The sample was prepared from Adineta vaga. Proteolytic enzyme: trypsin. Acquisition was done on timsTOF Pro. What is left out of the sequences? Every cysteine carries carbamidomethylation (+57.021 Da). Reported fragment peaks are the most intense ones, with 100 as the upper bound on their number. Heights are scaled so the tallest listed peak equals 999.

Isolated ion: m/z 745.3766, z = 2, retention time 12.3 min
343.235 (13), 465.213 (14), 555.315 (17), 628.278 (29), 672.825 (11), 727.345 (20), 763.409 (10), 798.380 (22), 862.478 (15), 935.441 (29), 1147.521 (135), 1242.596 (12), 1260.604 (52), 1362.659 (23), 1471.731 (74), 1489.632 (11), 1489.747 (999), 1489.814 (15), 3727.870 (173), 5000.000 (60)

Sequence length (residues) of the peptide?
A total of 13 residues.

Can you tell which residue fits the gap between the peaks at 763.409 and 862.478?
The observed gap, 99.069, agrees with the residue mass of valine (V), 99.068.

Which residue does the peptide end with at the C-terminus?
Lysine, written K.

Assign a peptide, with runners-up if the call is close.
1) KTLPDHAVYCGTK, probability 0.99

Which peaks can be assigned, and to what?
343.235 (b3) | 465.213 (y4) | 555.315 (b5) | 628.278 (y5) | 727.345 (y6) | 763.409 (b7) | 798.380 (y7) | 862.478 (b8) | 935.441 (y8) | 1147.521 (y10) | 1242.596 (b11) | 1260.604 (y11) | 1489.747 (precursor)

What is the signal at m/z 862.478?
The ion b8 accounts for m/z 862.478: the first 8 residues (KTLPDHAV), charge 1+.

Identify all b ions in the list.
b3, b5, b7, b8 and b11.